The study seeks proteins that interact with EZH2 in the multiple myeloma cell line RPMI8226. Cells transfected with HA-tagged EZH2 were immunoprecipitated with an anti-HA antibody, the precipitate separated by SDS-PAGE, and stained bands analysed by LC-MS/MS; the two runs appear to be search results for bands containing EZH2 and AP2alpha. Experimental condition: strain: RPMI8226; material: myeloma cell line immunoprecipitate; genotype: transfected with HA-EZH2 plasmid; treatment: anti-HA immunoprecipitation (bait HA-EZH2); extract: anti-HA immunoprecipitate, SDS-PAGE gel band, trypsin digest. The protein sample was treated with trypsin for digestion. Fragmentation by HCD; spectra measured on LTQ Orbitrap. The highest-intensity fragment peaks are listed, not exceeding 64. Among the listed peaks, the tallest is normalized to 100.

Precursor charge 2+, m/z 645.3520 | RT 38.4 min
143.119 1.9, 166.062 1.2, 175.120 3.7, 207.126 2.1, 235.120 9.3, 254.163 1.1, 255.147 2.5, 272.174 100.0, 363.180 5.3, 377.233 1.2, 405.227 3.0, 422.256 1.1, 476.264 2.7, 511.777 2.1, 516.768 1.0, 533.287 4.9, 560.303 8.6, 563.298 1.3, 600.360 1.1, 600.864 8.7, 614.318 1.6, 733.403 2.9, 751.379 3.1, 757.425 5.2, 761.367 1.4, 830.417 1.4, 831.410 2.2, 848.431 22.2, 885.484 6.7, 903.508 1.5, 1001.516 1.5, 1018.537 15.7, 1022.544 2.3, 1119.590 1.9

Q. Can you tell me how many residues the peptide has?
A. The peptide has 12 residues.

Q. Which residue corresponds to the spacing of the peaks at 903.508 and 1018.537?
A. That is a gap of 115.029, so it matches aspartate (D) (residue mass 115.027).

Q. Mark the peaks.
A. 175.120: y1 +R, 272.174: y2 +P, 757.425: y7, 885.484: y8 +Q, 1022.544: y9 +H, 511.777: y9²⁺, 1119.590: y10 +P, 560.303: y10²⁺, 405.227: b4, 533.287: b5 +Q, 733.403: b7 +LS, 903.508: b9 +GL, 1018.537: b10 +D, 254.163: y2-H2O, 255.147: y2-NH3, 1001.516: b10-NH3, 143.119: a2, 377.233: a4, 207.126: internal PH-CO, 235.120: internal PH, 363.180: internal PHQ, 476.264: internal LPHQ, 563.298: internal PHQLS

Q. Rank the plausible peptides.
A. GLPHQLSGLDPR
Confidence in the match: confident
Alternative assignments: none

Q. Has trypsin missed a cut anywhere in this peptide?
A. No missed sites.